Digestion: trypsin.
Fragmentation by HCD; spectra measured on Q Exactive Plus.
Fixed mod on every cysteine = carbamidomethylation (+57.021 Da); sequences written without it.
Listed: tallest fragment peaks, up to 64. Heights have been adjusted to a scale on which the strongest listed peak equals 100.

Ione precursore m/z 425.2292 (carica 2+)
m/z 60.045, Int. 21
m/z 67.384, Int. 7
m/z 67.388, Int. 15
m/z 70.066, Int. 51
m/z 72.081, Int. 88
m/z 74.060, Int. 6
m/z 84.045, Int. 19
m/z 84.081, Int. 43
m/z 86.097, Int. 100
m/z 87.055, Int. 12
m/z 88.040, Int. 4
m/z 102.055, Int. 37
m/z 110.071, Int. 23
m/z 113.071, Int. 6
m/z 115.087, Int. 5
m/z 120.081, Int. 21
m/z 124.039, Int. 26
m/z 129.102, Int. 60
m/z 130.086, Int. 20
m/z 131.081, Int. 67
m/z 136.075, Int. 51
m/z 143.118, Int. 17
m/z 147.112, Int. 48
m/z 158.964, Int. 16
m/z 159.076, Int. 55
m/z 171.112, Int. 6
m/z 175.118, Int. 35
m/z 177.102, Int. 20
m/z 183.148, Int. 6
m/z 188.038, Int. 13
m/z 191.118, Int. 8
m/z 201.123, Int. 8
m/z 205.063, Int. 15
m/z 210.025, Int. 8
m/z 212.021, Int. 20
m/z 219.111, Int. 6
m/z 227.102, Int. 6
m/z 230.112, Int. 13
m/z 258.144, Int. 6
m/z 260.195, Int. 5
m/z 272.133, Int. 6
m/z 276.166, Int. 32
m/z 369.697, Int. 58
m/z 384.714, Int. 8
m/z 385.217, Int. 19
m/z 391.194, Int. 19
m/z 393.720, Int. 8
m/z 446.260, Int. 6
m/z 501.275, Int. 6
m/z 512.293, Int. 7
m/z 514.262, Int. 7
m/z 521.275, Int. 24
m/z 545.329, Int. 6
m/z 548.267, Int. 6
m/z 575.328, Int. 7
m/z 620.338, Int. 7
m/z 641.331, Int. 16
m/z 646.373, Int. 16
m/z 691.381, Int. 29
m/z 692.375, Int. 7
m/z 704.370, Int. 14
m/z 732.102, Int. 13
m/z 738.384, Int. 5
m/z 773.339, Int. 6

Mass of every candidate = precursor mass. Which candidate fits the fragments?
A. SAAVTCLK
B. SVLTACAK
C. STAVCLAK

A; SAAVTCLK. Matched b and y ions: 7 for A, 1 for B and 1 for C.

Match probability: 99%
Matched peaks: 60.045 is a1 | 72.081 is immonium V | 74.060 is immonium T | 84.081 is immonium K-NH3 | 86.097 is immonium L/I | 129.102 is y1-H2O | 130.086 is y1-NH3 | 131.081 is a2 | 147.112 is y1 | 159.076 is b2 | 230.112 is b3 | 260.195 is y2 | 521.275 is y4 | 620.338 is y5 | 691.381 is y6